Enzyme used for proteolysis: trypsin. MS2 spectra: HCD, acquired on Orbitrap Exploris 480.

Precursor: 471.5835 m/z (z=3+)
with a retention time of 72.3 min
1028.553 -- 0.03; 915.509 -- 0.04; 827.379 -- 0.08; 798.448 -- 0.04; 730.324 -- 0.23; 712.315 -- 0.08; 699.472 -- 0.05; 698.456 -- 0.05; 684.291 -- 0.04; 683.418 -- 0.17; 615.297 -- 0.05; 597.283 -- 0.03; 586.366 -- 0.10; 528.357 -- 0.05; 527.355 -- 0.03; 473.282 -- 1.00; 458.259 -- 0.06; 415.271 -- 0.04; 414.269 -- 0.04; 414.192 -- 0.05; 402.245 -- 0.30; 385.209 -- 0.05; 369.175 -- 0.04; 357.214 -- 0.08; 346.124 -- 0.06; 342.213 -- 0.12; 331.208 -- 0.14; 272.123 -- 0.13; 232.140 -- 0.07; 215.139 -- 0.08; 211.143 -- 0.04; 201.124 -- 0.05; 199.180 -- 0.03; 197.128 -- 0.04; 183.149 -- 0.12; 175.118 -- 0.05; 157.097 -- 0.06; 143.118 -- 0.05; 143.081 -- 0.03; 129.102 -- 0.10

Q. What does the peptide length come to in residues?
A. It has 14 residues.

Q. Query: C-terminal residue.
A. Arginine, R.

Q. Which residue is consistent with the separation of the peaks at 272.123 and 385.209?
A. Observed 113.086, residue mass 113.084, matched to leucine or isoleucine (L/I).

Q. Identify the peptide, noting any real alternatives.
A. VGDITEDPIAAVGR (0.99)

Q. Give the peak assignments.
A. a2 = 129.102, internal AA = 143.081, b2 = 157.097, y1 = 175.118, internal PI-CO = 183.149, internal IT-H2O = 197.128, internal PI = 211.143, internal IT = 215.139, y2 = 232.140, b3 = 272.123, y3 = 331.208, y7^2 = 342.213, internal TED = 346.124, a4 = 357.214, b4 = 385.209, y4 = 402.245, y5 = 473.282, y6 = 586.366, b6-H2O = 597.283, b6 = 615.297, y7 = 683.418, b7-H2O = 712.315, b7 = 730.324, y8 = 798.448, b8 = 827.379

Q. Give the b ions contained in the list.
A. b2, b3, b4, b6, b7 and b8.